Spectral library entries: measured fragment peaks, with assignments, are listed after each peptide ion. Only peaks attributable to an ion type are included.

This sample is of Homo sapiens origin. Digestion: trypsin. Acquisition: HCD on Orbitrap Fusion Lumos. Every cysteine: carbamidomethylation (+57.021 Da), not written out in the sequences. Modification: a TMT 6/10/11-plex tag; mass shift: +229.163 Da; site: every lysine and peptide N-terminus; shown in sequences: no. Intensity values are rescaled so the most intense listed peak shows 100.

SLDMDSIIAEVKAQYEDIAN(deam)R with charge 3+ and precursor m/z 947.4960
175.118: 90 = y1+, 230.170: 100 = intact tag, 272.135: 27 = y2-H2O+, 273.118: 15 = y2-NH3+,
289.207: 11 = a1+, 290.145: 67 = y2+, 317.203: 31 = b1+, 361.181: 17 = y3+,
430.287: 20 = b2+, 474.267: 96 = y4+, 545.314: 92 = b3+, 589.294: 30 = y5+,
676.354: 13 = b4+, 719.380: 12 = y10++, 768.917: 29 = y11++, 791.381: 89 = b5+,
860.406: 16 = b6-H2O+, 868.952: 18 = y13++, 878.415: 60 = b6+, 880.995: 46 = b12++,
916.509: 19 = b13++, 925.508: 17 = y14++, 941.484: 11 = p-H2O+++, 941.825: 52 = p-NH3+++,
973.489: 17 = b7-H2O+, 980.553: 17 = b14++, 981.048: 30 = b14++ iso1, 991.495: 61 = b7+,
1025.552: 29 = y16++, 1026.056: 58 = y16++ iso1, 1080.493: 26 = y9+, 1104.586: 36 = b8+,
1126.599: 14 = b16++, 1148.600: 23 = y18++, 1175.609: 22 = b9+, 1184.115: 40 = b17++,
1240.654: 12 = b18++, 1276.670: 26 = a10+, 1304.657: 14 = b10+, 1333.684: 26 = b20++,
1334.182: 49 = b20++ iso1, 1437.761: 13 = y10+
Match confidence: 0.98